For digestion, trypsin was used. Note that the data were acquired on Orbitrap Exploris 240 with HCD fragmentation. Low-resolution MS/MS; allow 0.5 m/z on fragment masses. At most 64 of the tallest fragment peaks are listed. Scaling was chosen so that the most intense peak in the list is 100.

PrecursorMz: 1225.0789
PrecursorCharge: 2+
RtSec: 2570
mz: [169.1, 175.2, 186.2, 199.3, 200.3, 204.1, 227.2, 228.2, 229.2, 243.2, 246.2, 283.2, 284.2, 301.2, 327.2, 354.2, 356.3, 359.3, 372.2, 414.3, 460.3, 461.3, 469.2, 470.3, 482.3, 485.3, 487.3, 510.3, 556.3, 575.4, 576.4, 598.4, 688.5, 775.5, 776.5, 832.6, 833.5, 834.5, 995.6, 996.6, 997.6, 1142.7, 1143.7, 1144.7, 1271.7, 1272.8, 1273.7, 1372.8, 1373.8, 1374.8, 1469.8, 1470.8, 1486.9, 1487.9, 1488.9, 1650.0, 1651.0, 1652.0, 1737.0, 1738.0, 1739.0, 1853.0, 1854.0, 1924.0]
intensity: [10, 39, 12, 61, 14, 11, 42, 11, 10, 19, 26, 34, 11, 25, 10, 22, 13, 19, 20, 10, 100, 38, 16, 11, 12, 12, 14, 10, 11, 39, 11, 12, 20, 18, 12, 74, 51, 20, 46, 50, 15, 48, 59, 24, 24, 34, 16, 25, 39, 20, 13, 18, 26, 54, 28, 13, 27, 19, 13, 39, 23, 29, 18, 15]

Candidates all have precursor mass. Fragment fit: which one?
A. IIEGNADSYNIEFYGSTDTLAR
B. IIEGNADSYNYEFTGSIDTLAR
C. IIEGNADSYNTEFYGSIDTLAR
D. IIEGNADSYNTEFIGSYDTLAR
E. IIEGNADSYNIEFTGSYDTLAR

C, peptide IIEGNADSYNTEFYGSIDTLAR. The matched b and y ions number 12 for A, 15 for B, 18 for C, 15 for D and 12 for E.

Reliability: 99%
What each peak is:
* 460.3 = y(4)
* 832.6 = y(8)
* 199.3 = a(2)
* 833.5 = y(8) iso1
* 1142.7 = y(10)
* 995.6 = y(9)
* 227.2 = b(2)
* 175.2 = y(1)
* 575.4 = y(5)
* 461.3 = y(4) iso1
* 1486.9 = y(13)
* 246.2 = y(2)
* 1372.8 = y(12)
* 1271.7 = y(11)
* 688.5 = y(6)
* 359.3 = y(3)
* 775.5 = y(7)
* 356.3 = b(3)
* 1650.0 = y(14)
* 1737.0 = y(15)
* 1469.8 = y(13)-NH3
* 598.4 = b(6)
* 576.4 = y(5) iso1
* 510.3 = b(5)-NH3